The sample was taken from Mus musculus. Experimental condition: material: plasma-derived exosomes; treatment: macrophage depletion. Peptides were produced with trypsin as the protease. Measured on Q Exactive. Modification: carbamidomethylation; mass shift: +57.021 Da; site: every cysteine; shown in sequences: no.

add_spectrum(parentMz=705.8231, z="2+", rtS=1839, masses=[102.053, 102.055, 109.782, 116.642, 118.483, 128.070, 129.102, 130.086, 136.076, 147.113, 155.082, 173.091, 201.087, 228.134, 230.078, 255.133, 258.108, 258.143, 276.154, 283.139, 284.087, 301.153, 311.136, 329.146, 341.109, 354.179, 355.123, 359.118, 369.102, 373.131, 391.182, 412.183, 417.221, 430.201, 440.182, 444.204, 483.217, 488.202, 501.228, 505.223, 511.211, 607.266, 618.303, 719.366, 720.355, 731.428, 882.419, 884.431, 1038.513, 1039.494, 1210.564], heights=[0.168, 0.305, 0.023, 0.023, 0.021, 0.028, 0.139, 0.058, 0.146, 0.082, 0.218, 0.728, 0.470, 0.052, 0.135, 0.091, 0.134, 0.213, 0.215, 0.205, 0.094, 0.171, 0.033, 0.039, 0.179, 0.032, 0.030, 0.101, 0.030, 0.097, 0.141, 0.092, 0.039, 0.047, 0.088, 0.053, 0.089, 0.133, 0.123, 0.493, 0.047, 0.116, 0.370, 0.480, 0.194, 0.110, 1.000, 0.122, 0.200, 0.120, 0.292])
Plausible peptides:
1) AEGDGVYTLNDEK 0.99
Modified residues: none
Elemental formula: C59H91N15O25
Calculated mass: 1409.6311 Da
Intensity explained: 73%
Backbone bonds with an ion: 10 of 12
Source protein: Haptoglobin (Hp, Q61646)
Residues: 60-72
Taxon: Mus musculus
Neutral mass: 1409.632 Da
Peak annotations:
102.055  E immonium
129.102  y1-H2O+
130.086  y1-NH3+
136.076  Y immonium
147.113  y1+
173.091  a2+
201.087  b2+
228.134  internal-LN
230.078  internal-ND
258.108  b3+
258.143  y2-H2O+
276.154  y2+
329.146  internal-GDGV
341.109  internal-NDE-H2O
355.123  b4-H2O+
359.118  internal-NDE
373.131  b4+
391.182  y3+
488.202  y4-NH3+
505.223  y4+
511.211  b6-H2O+
618.303  y5+
719.366  y6+
882.419  y7+
1038.513  y9+
1210.564  y11+